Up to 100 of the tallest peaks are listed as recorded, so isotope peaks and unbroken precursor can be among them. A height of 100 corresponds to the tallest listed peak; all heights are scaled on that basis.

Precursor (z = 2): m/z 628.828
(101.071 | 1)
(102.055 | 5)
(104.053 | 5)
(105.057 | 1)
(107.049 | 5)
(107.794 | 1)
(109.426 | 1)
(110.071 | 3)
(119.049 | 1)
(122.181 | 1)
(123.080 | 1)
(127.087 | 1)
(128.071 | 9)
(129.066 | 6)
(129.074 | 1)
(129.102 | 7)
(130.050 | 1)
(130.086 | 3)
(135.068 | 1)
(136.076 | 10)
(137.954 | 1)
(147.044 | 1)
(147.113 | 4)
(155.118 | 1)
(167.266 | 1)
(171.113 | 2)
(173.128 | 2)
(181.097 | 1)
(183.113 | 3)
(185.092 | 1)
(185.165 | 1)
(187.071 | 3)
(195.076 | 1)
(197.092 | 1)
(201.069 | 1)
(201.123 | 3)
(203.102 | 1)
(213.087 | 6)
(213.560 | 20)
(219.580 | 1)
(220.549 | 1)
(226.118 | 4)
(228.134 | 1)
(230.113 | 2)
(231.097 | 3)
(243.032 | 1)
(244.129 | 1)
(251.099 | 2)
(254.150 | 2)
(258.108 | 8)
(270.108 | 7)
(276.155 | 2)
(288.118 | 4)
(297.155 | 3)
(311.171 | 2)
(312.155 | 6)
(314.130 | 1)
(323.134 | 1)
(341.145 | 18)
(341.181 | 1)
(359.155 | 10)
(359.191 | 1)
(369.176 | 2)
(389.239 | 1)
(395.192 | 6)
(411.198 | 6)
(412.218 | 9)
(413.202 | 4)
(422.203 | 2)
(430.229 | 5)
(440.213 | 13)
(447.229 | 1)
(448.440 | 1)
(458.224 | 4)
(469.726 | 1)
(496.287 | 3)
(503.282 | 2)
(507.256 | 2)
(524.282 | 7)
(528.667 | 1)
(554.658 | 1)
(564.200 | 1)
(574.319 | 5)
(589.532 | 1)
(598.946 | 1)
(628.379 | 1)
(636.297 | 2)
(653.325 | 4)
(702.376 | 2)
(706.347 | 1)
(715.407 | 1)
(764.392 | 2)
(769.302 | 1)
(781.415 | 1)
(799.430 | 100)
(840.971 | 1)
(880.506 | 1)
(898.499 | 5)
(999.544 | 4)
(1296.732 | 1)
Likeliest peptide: AGETVPQANIEK
Posterior probability: 99%
Modified residues: none | Elemental formula: C53H89N15O20 | Cleavages seen: 10 of 11 | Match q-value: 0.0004 | Protein match: Elongation factor P (efp, Q55119) | Location: 56-67 | Species: Synechocystis sp. | Precursor neutral mass: 1255.641 Da | Order taken from the database: A1-G2
Assignments: 101.07: a2; 102.06: Imm-E; 129.07: b2; 129.10: y1-18; 130.09: y1-17; 147.11: y1; 173.13: internal-TV-28; 183.11: internal-TV-18; 187.07: internal-GE; 201.12: internal-TV; 203.10: internal-ET-28; 213.09: internal-ET-18; 226.12: internal-PQ; 228.13: internal-NI; 230.11: a3; 231.10: internal-ET; 258.11: b3; 270.11: internal-GET-18; 276.16: y2; 288.12: internal-GET; 297.16: internal-PQA; 341.15: b4-18; 359.16: b4; 389.24: y3; 411.20: internal-PQAN; 430.23: a5; 440.21: b5-18; 458.22: b5; 503.28: y4; 524.28: internal-PQANI; 574.32: y5; 653.33: internal-PQANIE; 702.38: y6; 781.42: y7-18; 799.43: y7; 898.50: y8; 999.54: y9

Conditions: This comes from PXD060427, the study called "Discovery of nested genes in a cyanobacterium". The biological material was derived from Synechocystis sp. PCC 6803. The protease used was trypsin. The instrument in this experiment was Q Exactive HF. Fragments with a clear isotope pattern were recalculated as singly charged ions.